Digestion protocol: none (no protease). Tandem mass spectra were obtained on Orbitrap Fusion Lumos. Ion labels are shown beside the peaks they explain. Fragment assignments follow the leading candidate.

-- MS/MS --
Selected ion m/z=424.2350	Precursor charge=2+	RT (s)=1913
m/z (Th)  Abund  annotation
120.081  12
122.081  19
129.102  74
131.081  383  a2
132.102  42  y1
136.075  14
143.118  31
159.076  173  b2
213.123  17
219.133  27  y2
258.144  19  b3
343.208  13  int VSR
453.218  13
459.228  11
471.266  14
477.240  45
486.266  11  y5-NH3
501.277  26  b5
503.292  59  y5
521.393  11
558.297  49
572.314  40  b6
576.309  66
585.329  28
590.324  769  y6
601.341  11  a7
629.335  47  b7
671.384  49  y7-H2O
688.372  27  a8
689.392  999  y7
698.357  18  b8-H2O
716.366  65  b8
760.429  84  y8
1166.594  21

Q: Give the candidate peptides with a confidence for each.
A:
- SAVSRAGSL: confident

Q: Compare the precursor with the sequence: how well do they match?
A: Theoretical m/z = 424.2352, thus error = -0.6 ppm.